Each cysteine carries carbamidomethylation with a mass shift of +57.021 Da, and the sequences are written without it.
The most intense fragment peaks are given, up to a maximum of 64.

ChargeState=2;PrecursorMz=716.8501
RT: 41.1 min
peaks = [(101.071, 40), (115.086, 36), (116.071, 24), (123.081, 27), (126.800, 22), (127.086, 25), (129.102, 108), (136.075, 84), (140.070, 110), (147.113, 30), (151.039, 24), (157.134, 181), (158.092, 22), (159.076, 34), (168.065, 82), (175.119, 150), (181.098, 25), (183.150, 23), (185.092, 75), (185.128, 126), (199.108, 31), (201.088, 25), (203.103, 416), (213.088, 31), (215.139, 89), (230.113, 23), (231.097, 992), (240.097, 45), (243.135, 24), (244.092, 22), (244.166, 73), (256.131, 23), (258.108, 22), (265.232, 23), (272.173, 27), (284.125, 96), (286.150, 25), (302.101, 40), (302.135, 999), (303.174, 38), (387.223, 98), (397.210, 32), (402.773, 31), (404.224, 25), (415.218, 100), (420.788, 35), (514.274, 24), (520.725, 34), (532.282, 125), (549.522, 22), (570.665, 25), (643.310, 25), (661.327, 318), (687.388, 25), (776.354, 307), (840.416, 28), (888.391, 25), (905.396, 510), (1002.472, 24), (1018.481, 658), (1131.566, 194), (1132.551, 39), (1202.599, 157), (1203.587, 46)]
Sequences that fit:
1) TEAILEDEQTQR: confident
Modifications: none; Molecular formula: C58H97N17O25; Backbone bonds with an ion: 10 of 11; Neutral mass: 1431.686 Da; Residues the ladder does not order: T1-E2
Fragment annotation:
m/z 101.071: imm. Q
m/z 157.134: AI-28 internal
m/z 158.092: y1-17
m/z 175.119: y1
m/z 185.128: AI internal
m/z 201.088: EA internal
m/z 203.103: a2
m/z 213.088: b2-18
m/z 215.139: LE-28 internal
m/z 230.113: QT internal
m/z 231.097: b2
m/z 240.097: EQ-18 internal
m/z 243.135: LE internal
m/z 258.108: EQ internal
m/z 284.125: b3-18
m/z 286.150: y2-17
m/z 302.135: b3
m/z 303.174: y2
m/z 387.223: a4
m/z 397.210: b4-18
m/z 404.224: y3
m/z 415.218: b4
m/z 514.274: y4-18
m/z 532.282: y4
m/z 643.310: y5-18
m/z 661.327: y5
m/z 776.354: y6
m/z 905.396: y7
m/z 1018.481: y8
m/z 1131.566: y9
m/z 1202.599: y10

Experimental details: Sample source (organism): Homo sapiens. For these spectra the fragmentation method was HCD.